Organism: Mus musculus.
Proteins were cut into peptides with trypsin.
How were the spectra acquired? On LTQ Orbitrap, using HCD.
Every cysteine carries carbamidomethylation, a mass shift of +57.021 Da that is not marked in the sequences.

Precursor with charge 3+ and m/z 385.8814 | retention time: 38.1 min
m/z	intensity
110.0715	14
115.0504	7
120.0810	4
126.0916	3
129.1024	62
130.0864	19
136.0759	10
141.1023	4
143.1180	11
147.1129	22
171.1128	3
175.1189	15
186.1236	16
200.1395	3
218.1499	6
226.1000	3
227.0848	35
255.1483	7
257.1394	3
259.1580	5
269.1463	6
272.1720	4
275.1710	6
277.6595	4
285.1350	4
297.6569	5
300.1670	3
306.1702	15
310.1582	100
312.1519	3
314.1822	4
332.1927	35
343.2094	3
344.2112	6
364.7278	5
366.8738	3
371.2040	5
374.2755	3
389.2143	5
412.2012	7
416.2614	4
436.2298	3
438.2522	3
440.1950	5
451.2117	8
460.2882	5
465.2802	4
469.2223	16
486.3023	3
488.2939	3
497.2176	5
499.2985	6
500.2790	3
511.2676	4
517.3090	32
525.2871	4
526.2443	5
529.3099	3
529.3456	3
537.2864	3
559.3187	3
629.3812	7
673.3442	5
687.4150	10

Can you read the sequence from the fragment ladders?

Precursor m/z = 385.8814, charge = 3+, neutral mass = 1154.622 Da.

Here is the y series, read from the C-terminus and starting from water plus a proton (19.018):
y1 147.1129: +128.0951 = K
y2 218.1499: +71.0370 = A
y3 275.1710: +57.0211 = G
y4 332.1927: +57.0217 = G
y5 460.2882: +128.0955 = K
y6 517.3090: +57.0208 = G
y8 687.4150: +170.1060 = possibly A + V, or G + L/I (order not shown)
Last y ion to MH+: 468.21 = residues not identified by this step

For the b series, read from the N-terminus and start from a proton (1.007):
b 115.0504: +114.0431 = tentatively N, or G + G
b 469.2223: +354.1719 = K(+226.08)
b 526.2443: +57.0220 = G

b 526.2443 plus y 517.3090 differs from the neutral mass plus two protons by 113.08 = L/I

The steps fix (114.0431 Da)K[+226.0776]GLGKGGAK, where a mass stands for residues that they leave open. I and L are not distinguished.

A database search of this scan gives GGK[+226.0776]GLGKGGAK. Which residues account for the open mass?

114.0431: GG, 114.043 by calculation
The peptide's calculated mass is 1154.623 Da.

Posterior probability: 90%
Labelled peaks:
| m/z | ion |
|---|---|
| 115.0504 | b(2) |
| 129.1024 | y(1)-H2O |
| 130.0864 | y(1)-NH3 |
| 147.1129 | y(1) |
| 200.1395 | y(2)-H2O |
| 218.1499 | y(2) |
| 259.1580 | y(6)++ |
| 275.1710 | y(3) |
| 300.1670 | int(GKGG) |
| 314.1822 | y(4)-H2O |
| 332.1927 | y(4) |
| 344.2112 | y(8)++ |
| 366.8738 | y(10)+++ |
| 451.2117 | b(3)-H2O |
| 460.2882 | y(5) |
| 469.2223 | b(3) |
| 500.2790 | y(6)-NH3 |
| 517.3090 | y(6) |
| 525.2871 | int(K[+226.0776]GL) |
| 526.2443 | b(4) |
| 687.4150 | y(8) |